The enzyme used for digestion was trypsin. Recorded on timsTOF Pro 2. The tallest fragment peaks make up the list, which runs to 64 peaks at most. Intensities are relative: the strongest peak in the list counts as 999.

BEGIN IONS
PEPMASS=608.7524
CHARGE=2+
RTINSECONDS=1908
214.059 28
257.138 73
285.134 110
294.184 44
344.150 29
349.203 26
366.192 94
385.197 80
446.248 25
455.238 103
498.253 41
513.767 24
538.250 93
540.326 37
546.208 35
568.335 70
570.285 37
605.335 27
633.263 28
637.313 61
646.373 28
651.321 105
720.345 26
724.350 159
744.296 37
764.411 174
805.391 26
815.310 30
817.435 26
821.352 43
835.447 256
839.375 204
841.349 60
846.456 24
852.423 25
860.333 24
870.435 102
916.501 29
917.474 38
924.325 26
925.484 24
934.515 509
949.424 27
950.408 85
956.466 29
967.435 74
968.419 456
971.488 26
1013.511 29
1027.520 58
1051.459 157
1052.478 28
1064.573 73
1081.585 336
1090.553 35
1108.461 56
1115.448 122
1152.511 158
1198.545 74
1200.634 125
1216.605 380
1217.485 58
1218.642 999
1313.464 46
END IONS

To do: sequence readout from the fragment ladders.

At charge 2+, a precursor m/z of 608.7524 gives a neutral mass of 1215.490 Da.

The y series goes from the C-terminus, and its starting value is water plus a proton (19.018):
y2 294.184: +275.166 = a gap consistent with F + K
y4 538.250: +244.066 = a gap consistent with D + E
y5 637.313: +99.063 = V
y6 724.350: +87.037 = S
y7 839.375: +115.025 = D
y8 968.419: +129.044 = tentatively E
y9 1115.448: +147.029 = M(+15.99)
The gap from the last y ion to the whole peptide (MH+) is 101.05, which corresponds to T

What the steps support is TM[Oxidation]<129.044>DSV<244.066><275.166>; they leave the rest open.

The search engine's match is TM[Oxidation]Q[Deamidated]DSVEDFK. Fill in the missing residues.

The gap of 129.044 is Q[Deamidated], calculated 129.043.
The gap of 244.066 is ED, calculated 244.070.
The gap of 275.166 is FK, calculated 275.163.
Total: 1215.497 Da calculated, 1215.490 Da from the precursor.

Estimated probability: 95%
Annotated peaks: {"294.184": "y(2)", "538.250": "y(4)", "637.313": "y(5)", "724.350": "y(6)", "839.375": "y(7)", "968.419": "y(8)", "1115.448": "y(9)", "950.408": "y(8)-H2O", "1051.459": "y(9)-CH4SO"}